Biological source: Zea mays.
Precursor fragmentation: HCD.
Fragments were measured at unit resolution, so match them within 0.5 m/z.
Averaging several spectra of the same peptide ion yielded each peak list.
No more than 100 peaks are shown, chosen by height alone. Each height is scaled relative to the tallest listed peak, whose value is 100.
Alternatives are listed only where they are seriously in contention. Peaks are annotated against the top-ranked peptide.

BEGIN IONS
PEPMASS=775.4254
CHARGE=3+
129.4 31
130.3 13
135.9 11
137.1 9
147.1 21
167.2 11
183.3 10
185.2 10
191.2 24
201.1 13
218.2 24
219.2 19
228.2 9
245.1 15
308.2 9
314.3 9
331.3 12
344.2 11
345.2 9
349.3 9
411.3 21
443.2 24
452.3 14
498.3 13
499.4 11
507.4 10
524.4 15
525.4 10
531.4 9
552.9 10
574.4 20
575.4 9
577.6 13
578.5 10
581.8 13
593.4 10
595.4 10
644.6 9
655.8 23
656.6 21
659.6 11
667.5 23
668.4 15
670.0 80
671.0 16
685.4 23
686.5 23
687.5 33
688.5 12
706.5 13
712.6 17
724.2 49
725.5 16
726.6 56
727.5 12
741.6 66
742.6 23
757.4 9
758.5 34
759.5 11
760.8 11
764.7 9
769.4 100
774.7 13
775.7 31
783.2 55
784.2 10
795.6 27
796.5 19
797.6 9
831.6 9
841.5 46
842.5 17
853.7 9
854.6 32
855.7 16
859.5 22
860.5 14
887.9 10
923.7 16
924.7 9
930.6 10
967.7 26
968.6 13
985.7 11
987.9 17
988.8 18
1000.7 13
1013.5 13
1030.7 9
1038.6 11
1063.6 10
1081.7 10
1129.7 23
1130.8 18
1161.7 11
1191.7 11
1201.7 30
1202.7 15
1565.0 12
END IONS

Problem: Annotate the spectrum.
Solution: 147.1 y1 +K, 218.2 y2 +A, 331.3 y3 +L, 531.4 y5 +AE, 644.6 y6 +L, 741.6 y7 +P, 854.6 y8 +I, 552.9 y10^2+ +HL, 1161.7 y11 +G, 724.2 y14^2+ +PGM, 593.4 b6, 706.5 b7 +L, 129.4 y1-18, 314.3 y3-17, 988.8 b20-18^2+, 967.7 y9 or y19^2+, 769.4 p-18^3+, 742.6 y7 isotope, 855.7 y8 isotope

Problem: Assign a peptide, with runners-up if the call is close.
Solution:
1. GPHVAMLATPGMGHLIPLAELAK, 0.99

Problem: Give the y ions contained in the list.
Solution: y1, y2, y3, y5, y6, y7, y8, y10, y11 and y14.

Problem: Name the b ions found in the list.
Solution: b6 and b7.